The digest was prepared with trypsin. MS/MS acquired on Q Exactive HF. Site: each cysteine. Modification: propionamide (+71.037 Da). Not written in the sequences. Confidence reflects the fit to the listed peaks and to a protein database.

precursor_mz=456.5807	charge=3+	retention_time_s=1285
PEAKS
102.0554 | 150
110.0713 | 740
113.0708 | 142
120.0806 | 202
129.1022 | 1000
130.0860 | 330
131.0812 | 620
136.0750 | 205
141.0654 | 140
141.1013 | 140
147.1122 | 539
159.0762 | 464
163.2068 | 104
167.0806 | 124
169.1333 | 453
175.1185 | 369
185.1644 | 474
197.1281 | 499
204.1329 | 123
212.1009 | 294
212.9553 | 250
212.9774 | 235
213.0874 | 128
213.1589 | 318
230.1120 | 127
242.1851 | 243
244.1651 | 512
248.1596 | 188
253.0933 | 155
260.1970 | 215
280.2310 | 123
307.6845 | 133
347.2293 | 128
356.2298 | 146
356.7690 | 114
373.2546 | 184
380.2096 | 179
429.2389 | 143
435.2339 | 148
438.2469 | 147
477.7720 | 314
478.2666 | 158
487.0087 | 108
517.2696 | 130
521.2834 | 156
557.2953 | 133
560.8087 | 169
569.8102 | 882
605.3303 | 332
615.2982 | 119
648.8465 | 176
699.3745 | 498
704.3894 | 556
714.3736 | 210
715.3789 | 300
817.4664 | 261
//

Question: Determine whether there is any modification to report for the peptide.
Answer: No modifications to list.

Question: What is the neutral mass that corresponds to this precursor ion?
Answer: 1366.720 Da [(m/z − 1.00728) × 3].

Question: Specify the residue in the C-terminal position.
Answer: Lysine, symbol K.

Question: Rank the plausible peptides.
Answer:
- ASAPSHLGQTASLK - secure, 99%

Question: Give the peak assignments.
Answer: y1 (147.1122), y2 (260.1970), y3 (347.2293), y7 (704.3894), y8 (817.4664), y9 2+ (477.7720), y10 2+ (521.2834), y11 2+ (569.8102), y11 3+ (380.2096), y12 2+ (605.3303), y13 2+ (648.8465), b2 (159.0762), b3 (230.1120), y1-H2O (129.1022), y1-NH3 (130.0860), y2-H2O (242.1851), y11-H2O 2+ (560.8087), b2-H2O (141.0654), b3-H2O (212.1009), a2 (131.0812), int PSHL (435.2339), imm. H (110.0713)